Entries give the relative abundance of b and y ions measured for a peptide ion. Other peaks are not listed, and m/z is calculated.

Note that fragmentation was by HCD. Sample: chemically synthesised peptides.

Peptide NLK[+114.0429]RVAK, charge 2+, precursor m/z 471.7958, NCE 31
147.113;56.0 = y1,
218.150;25.0 = y2,
228.134;17.0 = b2,
358.232;15.0 = y5++,
363.224;24.0 = b5++,
414.774;64.0 = y6++,
470.272;17.0 = b3,
473.319;22.0 = y4,
626.373;20.0 = b4,
715.457;100.0 = y5,
725.442;18.0 = b5,
796.479;34.0 = b6,
828.541;14.0 = y6

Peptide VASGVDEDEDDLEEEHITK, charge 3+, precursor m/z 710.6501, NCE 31
147.113;19.0 = y1,
171.113;100.0 = b2,
248.160;46.0 = y2,
258.145;14.0 = b3,
315.166;19.0 = b4,
361.245;21.0 = y3,
414.235;7.0 = b5,
443.219;2.0 = y7++,
498.303;41.0 = y4,
499.761;6.0 = y8++,
529.262;2.0 = b6,
557.275;4.0 = y9++,
614.788;5.0 = y10++,
627.346;29.0 = y5,
658.304;1.0 = b7,
679.310;7.0 = y11++,
736.823;14.0 = y12++,
756.389;48.0 = y6,
773.331;3.0 = b8,
801.344;11.0 = y13++,
858.858;43.0 = y14++,
885.431;63.0 = y7,
908.392;8.0 = y15++,
936.903;12.0 = y16++,
980.419;29.0 = y17++,
998.515;30.0 = y8,
1015.937;9.0 = y18++,
1113.542;28.0 = y9,
1132.428;4.0 = b11,
1228.569;38.0 = y10,
1357.612;19.0 = y11,
1472.639;25.0 = y12,
1601.681;9.0 = y13,
1716.708;12.0 = y14

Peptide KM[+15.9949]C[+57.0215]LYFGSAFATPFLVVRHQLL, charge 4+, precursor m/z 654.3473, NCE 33
132.102;51.0 = y1,
245.186;12.0 = y2,
276.138;5.0 = b2,
356.661;5.0 = b5++,
373.245;4.0 = y3,
407.920;4.0 = y10+++,
436.168;8.0 = b3,
458.706;9.0 = b7++,
502.222;5.0 = b8++,
510.303;7.0 = y4,
549.252;49.0 = b4,
562.851;4.0 = y9++,
611.377;100.0 = y10++,
661.901;40.0 = y11++,
666.405;15.0 = y5,
697.419;37.0 = y12++,
712.316;65.0 = b5,
765.473;23.0 = y6,
770.954;41.0 = y13++,
780.417;17.0 = y20+++,
806.472;11.0 = y14++,
849.988;7.0 = y15++,
864.541;25.0 = y7,
878.499;15.0 = y16++,
916.406;10.0 = b7,
977.625;16.0 = y8,
1074.475;6.0 = b9,
1124.694;6.0 = y9,
1221.747;28.0 = y10